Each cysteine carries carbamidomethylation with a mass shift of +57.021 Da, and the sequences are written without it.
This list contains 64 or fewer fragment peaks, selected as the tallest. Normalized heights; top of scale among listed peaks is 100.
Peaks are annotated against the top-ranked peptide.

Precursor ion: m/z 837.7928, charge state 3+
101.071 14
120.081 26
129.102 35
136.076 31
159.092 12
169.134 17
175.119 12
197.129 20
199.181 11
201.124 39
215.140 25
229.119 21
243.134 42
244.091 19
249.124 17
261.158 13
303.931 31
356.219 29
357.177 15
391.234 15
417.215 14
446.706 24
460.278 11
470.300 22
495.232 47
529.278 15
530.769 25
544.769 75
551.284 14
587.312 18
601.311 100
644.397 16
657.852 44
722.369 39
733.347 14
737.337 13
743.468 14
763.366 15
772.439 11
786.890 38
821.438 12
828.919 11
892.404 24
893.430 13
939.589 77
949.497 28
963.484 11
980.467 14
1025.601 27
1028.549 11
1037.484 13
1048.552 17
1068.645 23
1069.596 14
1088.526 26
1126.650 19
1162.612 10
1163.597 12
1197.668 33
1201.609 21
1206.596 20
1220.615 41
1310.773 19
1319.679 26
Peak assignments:
ion	m/z
y_4	460.278
y_6 +LA	644.397
y_7 +V	743.468
y_9 +PV	939.589
y_9++	470.300
y_10 +E	1068.645
y_11 +E	1197.668
y_12 +L	1310.773
b_4	551.284
b_6 +PD	763.366
b_7 +E	892.404
b_7++	446.706
b_8++ +P	495.232
b_9 +V	1088.526
b_9++	544.769
b_10 +L	1201.609
b_10++	601.311
b_11++ +L	657.852
b_12++ +E	722.369
b_13++ +E	786.890
y_1-H2O	129.102
internal-PV-CO	169.134
internal-PV	197.129
internal-LE-CO	215.140
internal-LE	243.134
internal-LLE	356.219
imm W	159.092
Candidate: AWRHPDEPVLLEEPVVLALAEK - confident, 99%
Mods: none | Formula: C116H183N29O33 | Precursor error: +1.3 ppm | Bonds covered: 12 of 21 | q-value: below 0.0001 | Residues whose order the peaks leave open: A1-H4, P5-D6, P14-V15, L17-A18, L19-K22

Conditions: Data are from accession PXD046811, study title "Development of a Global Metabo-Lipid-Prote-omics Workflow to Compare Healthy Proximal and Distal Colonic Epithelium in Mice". Taxonomy: Mus musculus. Sample details: genotype: wild type; health: healthy. Digestion of the proteins employed trypsin. Recorded with HCD fragmentation (instrument: Q Exactive HF-X).